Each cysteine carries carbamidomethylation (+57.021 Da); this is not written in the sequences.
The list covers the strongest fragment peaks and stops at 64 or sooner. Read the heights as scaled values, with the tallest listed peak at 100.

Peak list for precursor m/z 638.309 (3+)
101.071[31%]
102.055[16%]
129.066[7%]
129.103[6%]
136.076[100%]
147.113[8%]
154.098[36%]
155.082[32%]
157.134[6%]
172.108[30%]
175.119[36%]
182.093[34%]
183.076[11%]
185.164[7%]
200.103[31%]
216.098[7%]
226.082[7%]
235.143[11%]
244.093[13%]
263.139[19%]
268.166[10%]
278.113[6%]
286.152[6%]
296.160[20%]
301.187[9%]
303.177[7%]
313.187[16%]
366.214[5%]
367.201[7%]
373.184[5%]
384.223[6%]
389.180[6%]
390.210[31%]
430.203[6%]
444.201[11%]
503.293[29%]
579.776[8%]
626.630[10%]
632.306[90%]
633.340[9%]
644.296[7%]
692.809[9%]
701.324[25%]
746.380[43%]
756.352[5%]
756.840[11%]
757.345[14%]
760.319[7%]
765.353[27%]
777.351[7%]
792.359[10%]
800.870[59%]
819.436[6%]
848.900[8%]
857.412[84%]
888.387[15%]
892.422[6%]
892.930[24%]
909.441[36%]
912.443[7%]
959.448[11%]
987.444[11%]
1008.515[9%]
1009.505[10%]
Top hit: QALAQNEQVYNELSQR plus a sodium ion in place of a proton (+21.982 Da), site not determined [0.90]
Observed mass: 1911.905 Da
Marked peaks: {"imm. Y": 136.076, "p-H2O³⁺": 632.306, "y14²⁺": 857.412, "y13²⁺": 800.870, "y6": 746.380, "y1": 175.119, "y7": 909.441, "b2-H2O": 182.093, "b2": 200.103, "a1": 101.071, "y3": 390.210, "a2": 172.108, "y4": 503.293, "y12²⁺": 765.353, "y11²⁺": 701.324, "y15²⁺": 892.930, "b3-NH3": 296.160, "int. VY": 263.139, "b3": 313.187, "imm. E": 102.055, "b8-NH3": 888.387, "y12-NH3²⁺ M+1": 757.345, "int. NE": 244.093, "b2-NH3": 183.076, "b9-NH3": 987.444, "y12-NH3²⁺": 756.840, "int. VY-CO": 235.143, "y13-NH3²⁺": 792.359, "y8": 1008.515, "y11-NH3²⁺": 692.809, "y14-NH3²⁺": 848.900, "y2": 303.177, "int. NE-H2O": 226.082, "b7-NH3": 760.319, "int. SQ": 216.098, "b7": 777.351, "y10²⁺": 644.296, "b4-NH3": 367.201, "b4": 384.223, "int. YN": 278.113, "y7-NH3": 892.422, "y2-NH3": 286.152, "b4-H2O": 366.214, "y3-NH3": 373.184, "y12-H2O²⁺": 756.352}

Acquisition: Digestion: trypsin. The spectra come from Q Exactive HF, and fragmentation was by HCD.